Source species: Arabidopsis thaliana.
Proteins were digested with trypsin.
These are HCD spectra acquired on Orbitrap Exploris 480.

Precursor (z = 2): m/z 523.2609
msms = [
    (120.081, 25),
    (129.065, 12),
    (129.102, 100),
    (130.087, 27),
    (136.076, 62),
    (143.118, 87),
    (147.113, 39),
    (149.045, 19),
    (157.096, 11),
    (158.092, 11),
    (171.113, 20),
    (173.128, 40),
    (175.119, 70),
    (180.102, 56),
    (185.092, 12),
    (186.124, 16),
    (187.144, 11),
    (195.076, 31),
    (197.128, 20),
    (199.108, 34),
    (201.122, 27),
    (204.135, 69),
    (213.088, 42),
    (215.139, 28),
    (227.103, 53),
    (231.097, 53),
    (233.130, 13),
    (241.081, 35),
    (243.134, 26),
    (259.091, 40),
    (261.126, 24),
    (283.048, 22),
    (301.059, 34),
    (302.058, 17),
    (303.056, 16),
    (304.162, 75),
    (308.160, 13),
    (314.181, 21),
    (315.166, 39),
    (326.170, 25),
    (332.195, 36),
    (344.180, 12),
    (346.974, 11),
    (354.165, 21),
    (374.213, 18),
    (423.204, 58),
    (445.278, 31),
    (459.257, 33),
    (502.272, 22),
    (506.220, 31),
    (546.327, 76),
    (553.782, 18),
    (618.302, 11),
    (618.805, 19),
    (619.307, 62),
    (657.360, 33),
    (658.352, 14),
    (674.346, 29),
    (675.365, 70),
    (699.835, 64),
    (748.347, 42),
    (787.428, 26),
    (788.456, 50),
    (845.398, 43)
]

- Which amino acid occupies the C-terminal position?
  Residue: arginine (R).

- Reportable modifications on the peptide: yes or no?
  No, none to report.

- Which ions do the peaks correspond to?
  y2: 304.162
y1: 175.119
y5: 619.307
y7 2+: 423.204
y7: 845.398
y6: 748.347
a2: 173.128
y4: 506.220
b2: 201.122
y1-NH3: 158.092

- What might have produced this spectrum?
  LSPEISDER - almost certain, 99%
Probable co-eluting peptide: EELETLQGK, charge 2, m/z 523.77; its peaks: y1 147.113, y2 204.135, b2 259.091, y3 332.195, y4 445.278, y5 546.327, y6 675.365, y7 788.456